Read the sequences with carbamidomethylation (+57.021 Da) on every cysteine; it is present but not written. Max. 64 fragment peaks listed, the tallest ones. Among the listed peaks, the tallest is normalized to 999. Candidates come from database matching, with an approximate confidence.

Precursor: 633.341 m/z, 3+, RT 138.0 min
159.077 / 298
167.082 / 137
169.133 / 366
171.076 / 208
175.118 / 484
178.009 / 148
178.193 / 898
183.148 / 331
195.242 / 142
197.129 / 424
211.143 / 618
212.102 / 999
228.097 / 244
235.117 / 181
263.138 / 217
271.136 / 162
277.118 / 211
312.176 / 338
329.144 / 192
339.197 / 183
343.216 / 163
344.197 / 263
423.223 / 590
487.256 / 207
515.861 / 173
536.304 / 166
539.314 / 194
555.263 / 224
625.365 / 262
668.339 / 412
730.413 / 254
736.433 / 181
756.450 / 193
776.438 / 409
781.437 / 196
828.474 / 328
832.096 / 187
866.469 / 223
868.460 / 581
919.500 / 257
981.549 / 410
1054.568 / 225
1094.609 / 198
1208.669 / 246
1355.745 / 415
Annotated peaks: 175.118 is y1 +R; 312.176 is y2 +H; 555.263 is y4 +NE; 668.339 is y5 +I; 781.437 is y6 +L; 868.460 is y7 +S; 981.549 is y8 +L; 1208.669 is y11 +GGI; 1355.745 is y12 +F; 776.438 is y14^2 +PV; 159.077 is b2 +SA; 539.314 is y9-NH3^2; 228.097 is b3-H2O; 329.144 is b4-H2O; 344.197 is internal-PVF
Possible sequences:
1. SASTPVFGGILSLINEHR | 99%
Molecular formula: C84H136N24O26
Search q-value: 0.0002
Species: Homo sapiens
Measured neutral mass: 1897.001 Da
Termini: one end was not made by the enzyme
Residues the ladder does not order: S1-A2, S3-T4, P5-V6, G8-I10, N15-E16

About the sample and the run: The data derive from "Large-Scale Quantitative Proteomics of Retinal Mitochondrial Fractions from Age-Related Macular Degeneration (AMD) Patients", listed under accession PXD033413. The material is from Homo sapiens. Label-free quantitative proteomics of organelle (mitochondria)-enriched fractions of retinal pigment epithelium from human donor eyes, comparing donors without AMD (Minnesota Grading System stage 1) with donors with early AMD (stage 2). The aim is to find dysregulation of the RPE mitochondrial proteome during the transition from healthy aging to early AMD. Digestion protease: trypsin. Instrument: Orbitrap Fusion Lumos.